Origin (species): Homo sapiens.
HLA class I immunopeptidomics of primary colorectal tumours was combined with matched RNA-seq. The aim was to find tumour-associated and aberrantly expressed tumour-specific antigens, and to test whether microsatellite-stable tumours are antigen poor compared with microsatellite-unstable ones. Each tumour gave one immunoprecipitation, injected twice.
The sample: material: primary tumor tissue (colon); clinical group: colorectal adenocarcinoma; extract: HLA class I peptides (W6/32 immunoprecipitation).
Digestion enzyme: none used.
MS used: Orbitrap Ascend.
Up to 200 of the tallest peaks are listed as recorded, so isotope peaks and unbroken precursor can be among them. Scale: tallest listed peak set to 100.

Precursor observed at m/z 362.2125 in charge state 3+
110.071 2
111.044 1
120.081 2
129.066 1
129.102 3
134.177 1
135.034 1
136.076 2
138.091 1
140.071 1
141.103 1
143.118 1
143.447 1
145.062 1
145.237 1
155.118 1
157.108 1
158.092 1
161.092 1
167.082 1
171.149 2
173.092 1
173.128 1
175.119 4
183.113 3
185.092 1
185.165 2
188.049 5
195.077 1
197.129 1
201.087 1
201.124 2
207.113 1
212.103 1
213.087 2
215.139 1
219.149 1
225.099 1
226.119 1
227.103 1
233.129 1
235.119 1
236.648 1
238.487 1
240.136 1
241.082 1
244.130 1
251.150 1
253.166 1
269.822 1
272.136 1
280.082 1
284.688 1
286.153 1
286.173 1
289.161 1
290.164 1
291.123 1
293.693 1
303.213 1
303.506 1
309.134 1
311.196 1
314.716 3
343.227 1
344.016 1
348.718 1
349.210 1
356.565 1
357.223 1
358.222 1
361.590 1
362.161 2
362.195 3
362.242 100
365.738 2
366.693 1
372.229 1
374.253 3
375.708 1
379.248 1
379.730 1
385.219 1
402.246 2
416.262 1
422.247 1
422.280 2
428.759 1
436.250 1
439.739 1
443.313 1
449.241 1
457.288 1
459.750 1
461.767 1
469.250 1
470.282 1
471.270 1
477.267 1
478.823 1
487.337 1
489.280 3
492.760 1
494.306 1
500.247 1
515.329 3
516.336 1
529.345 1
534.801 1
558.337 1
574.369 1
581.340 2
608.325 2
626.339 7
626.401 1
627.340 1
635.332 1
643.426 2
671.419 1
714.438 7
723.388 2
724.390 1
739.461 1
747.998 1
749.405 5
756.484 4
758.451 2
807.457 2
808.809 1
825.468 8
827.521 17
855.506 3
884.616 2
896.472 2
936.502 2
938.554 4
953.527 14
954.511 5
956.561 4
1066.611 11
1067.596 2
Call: QEAARLRQL
Conf.: high
Chemical formula: C45H81N17O14 | Precursor error: +0.7 ppm | Matched intensity: 18% | From protein: Plectin (PLEC, Q15149) | Position in protein: 2425-2433 | Measured neutral mass: 1083.616 Da
Peak assignments: 241.082 b2-NH3 | 343.227 y5^2 | 416.262 y3 | 477.267 b8^2 | 529.345 y4 | 739.461 y6-NH3 | 756.484 y6 | 807.457 b7-H2O | 825.468 b7 | 827.521 y7 | 936.502 b8-NH3 | 938.554 y8-H2O | 953.527 b8 | 956.561 y8